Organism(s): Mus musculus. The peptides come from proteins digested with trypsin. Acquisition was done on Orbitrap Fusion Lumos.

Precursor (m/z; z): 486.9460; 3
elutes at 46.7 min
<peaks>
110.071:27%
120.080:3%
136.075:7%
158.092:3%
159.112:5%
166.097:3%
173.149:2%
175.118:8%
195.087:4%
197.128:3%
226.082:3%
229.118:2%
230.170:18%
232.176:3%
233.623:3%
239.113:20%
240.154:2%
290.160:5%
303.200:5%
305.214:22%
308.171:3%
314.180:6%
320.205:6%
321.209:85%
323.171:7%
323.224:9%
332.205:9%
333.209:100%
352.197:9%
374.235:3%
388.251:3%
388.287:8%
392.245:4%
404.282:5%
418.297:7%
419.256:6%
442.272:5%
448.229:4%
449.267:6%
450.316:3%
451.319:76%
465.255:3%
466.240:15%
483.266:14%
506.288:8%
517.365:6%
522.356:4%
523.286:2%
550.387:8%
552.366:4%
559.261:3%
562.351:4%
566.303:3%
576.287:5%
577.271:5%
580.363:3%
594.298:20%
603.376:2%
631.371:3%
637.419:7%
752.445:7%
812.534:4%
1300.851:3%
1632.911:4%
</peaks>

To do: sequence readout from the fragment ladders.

Converting the precursor at m/z 486.9460 (3+) to neutral mass gives 1457.816 Da.

y ions in order from the C-terminus, measured from water plus a proton (19.018):
y1 451.319: +432.301 = K(+304.21)
y2 550.387: +99.068 = V
y3 637.419: +87.032 = S
y4 752.445: +115.026 = D
Going from the last y ion to the whole peptide (MH+): 706.38 = residues not identified by this step

Take a proton (1.007) as the start and read the b series from the N-terminus:
b2 239.113: +238.106 = possibly H + T
b3 352.197: +113.084 = L/I
b4 466.240: +114.043 = N
b5 594.298: +128.058 = Q

From b 594.298, y 752.445 and the neutral mass: 113.09 = L/I

So far the sequence reads <gap 238.106>LNQLDSVK(+304.21), with masses in place of the unread parts. Each L may be isoleucine.

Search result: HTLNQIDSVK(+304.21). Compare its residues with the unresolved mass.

HT weighs 238.107, for the gap of 238.106.
The peptide's calculated mass is 1457.816 Da.

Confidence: 99%
Annotated peaks: 110.071 imm(H), 233.623 b4^2, 239.113 b2, 305.214 whole tag, 352.197 b3, 448.229 b4-H2O, 451.319 y1, 466.240 b4, 550.387 y2, 566.303 a5, 576.287 b5-H2O, 577.271 b5-NH3, 594.298 b5, 637.419 y3, 752.445 y4